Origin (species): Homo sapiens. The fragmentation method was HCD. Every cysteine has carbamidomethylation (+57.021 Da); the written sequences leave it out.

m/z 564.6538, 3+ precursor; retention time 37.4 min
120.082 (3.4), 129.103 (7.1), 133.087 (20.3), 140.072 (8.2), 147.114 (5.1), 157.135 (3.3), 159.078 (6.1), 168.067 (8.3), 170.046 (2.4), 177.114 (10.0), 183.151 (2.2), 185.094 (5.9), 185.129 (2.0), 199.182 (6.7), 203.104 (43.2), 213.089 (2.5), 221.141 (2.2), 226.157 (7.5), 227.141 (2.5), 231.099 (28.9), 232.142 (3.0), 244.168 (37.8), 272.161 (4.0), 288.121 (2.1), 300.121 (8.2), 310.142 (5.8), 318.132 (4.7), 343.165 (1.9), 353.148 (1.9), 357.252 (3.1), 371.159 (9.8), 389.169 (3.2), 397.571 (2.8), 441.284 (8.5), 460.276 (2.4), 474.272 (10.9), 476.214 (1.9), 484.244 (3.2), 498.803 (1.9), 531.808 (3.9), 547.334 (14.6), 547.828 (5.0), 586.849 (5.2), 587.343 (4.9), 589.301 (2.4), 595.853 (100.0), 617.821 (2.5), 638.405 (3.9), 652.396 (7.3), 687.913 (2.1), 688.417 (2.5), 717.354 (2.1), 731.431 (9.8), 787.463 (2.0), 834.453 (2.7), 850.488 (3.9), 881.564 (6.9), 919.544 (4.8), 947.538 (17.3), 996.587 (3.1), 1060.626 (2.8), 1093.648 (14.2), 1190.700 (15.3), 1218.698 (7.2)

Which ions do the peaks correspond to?
147.114 -> y1; 244.168 -> y2; 357.252 -> y3; 881.564 -> y8; 441.284 -> y8²⁺; 996.587 -> y9; 498.803 -> y9²⁺; 1093.648 -> y10; 1190.700 -> y11; 595.853 -> y11²⁺; 652.396 -> y12²⁺; 687.913 -> y13²⁺; 731.431 -> y14²⁺; 231.099 -> b2; 318.132 -> b3; 389.169 -> b4; 129.103 -> y1-H2O; 226.157 -> y2-H2O; 227.141 -> y2-NH3; 586.849 -> y11-H2O²⁺; 587.343 -> y11-NH3²⁺; 213.089 -> b2-H2O; 300.121 -> b3-H2O; 371.159 -> b4-H2O; 484.244 -> b5-H2O; 203.104 -> a2; 157.135 -> internal AL-CO; 159.078 -> internal SA; 185.129 -> internal AL; 272.161 -> internal SAL; 288.121 -> internal ESA; 310.142 -> internal PPD; 688.417 -> y13²⁺ isotope

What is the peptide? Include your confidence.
{"TESALPPDGRPTLLPK": "very high, 99%"}

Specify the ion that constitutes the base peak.
For m/z 595.853, the assignment is y11²⁺: the last 11 residues (PPDGRPTLLPK), charge 2+.